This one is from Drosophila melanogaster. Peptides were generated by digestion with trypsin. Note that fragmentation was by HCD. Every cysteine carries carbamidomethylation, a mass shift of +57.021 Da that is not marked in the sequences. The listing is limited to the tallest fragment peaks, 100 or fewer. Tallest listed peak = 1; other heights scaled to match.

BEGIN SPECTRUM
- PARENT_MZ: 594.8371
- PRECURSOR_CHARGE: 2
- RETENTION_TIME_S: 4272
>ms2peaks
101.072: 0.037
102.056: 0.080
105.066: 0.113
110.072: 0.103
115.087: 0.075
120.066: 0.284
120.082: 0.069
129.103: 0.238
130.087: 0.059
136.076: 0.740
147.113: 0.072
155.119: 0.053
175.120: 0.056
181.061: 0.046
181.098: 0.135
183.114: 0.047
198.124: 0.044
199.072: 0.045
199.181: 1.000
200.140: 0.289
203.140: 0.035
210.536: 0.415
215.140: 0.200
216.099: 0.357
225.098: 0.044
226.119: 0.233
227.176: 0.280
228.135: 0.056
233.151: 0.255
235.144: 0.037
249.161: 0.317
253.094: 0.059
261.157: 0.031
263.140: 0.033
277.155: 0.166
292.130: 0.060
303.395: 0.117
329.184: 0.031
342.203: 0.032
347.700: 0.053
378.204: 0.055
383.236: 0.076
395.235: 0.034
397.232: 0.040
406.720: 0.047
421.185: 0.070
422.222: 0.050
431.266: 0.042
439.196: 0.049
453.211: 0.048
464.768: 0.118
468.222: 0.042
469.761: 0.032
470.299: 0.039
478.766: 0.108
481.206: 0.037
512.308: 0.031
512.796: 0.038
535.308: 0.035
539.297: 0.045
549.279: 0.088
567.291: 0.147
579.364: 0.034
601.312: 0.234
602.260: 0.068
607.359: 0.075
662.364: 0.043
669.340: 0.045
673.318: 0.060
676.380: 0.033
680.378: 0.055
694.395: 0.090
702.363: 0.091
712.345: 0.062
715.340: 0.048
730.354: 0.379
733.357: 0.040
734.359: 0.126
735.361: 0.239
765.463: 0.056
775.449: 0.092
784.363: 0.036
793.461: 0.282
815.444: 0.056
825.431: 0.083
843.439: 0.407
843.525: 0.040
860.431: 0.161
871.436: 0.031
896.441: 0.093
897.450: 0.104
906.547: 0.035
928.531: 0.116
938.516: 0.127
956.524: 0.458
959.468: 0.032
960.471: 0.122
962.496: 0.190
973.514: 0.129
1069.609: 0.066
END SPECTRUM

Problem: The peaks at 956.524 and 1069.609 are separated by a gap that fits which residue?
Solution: The residue mass of leucine or isoleucine (L/I) is 113.084, which matches the gap of 113.085.

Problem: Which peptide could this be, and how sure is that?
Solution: LIKDHSVYLT [99%]

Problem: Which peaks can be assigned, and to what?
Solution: y1-H2O = 102.056, Imm-H = 110.072, y1 = 120.066, Imm-Y = 136.076, a2 = 199.181, y2-H2O = 215.140, b2 = 227.176, y2 = 233.151, b6^2 = 347.700, y3-H2O = 378.204, b7^2 = 397.232, internal DHSV = 439.196, internal KDHS = 468.222, b8-H2O^2 = 469.761, b4 = 470.299, b8^2 = 478.766, b9^2 = 535.308, a5 = 579.364, b5 = 607.359, b6-H2O = 676.380, b6 = 694.395, a7 = 765.463, b7-H2O = 775.449, b7 = 793.461, a8 = 928.531, b8-H2O = 938.516, b8 = 956.524, y8 = 962.496, b9 = 1069.609